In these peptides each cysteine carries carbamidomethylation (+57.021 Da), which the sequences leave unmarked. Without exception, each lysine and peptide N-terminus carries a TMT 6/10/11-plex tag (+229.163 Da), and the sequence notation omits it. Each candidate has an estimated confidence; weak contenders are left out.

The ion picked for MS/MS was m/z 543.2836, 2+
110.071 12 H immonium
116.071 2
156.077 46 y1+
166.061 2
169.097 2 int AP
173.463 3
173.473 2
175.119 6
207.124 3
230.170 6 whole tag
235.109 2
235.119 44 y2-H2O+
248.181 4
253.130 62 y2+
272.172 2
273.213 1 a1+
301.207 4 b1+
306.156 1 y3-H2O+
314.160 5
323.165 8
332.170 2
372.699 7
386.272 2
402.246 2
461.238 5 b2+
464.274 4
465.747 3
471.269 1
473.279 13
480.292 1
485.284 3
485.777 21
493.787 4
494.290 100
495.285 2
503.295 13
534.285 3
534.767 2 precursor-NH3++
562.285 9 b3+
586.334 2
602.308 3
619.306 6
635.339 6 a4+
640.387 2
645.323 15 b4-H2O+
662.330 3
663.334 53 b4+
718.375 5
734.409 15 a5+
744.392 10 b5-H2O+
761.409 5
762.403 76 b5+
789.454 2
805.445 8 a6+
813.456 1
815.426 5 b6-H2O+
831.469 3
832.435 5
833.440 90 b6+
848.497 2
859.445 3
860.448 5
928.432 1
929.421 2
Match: ACTTVAPH, almost certain
Elemental formula: C43[13C]4H77N12[15N]O14S
Calculated monoisotopic mass: 1084.5538 Da
Precursor error: -1.1 ppm
Backbone bonds with an ion: 7 of 7
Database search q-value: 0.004
Species: Chaetomium thermophilum
Cleavage: one end was not made by the enzyme
Order not fixed by the main ion series: none

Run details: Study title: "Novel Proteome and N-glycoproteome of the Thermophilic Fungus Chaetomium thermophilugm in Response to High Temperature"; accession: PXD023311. Species sampled: Thermochaetoides thermophila. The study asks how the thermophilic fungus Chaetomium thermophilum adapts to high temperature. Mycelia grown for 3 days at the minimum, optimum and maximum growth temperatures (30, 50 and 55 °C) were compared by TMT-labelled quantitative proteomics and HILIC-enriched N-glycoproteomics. Recorded for this sample: strain: CGMCC 3.17990; material: mycelium; medium: CCM medium; time: 3 days growth; temperature: 30, 50 and 55 °C mixed in one TMT set; fraction: 15. Digestion was done with trypsin. Data were collected with HCD fragmentation on Q Exactive Plus.